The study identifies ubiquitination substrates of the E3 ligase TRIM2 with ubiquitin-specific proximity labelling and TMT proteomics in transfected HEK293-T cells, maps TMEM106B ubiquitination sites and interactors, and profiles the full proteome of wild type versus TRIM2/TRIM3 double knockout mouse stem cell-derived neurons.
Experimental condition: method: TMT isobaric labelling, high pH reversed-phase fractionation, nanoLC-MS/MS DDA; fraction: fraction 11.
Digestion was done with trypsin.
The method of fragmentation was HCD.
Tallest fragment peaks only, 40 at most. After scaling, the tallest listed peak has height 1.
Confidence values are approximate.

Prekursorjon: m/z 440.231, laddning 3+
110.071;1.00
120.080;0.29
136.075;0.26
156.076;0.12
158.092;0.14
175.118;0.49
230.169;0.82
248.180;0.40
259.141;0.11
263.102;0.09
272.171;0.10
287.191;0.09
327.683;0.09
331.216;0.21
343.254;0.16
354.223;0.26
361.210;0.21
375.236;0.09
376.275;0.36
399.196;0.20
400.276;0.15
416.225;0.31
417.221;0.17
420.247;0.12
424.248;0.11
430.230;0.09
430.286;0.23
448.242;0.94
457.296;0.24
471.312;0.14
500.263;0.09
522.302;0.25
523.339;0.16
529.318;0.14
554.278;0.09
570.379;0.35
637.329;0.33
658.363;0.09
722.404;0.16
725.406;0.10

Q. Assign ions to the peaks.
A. y1 +R (175.118), y3 +VT (375.236), y4 +F (522.302), y5 +D (637.329), b1 +[+229.1629]-M (361.210), b2 +S (448.242), b5^2 +PHD (399.196), y1-NH3 (158.092), y2-NH3 (259.141), b2-H2O (430.230), a2 (420.247), int. DF (263.102), Imm-H (110.071), Imm-F (120.080), tag ion (230.169)

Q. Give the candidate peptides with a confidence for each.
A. [+229.1629]-MSPHDFVTR
Match confidence: 99%

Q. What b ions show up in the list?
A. b1, b2 and b5.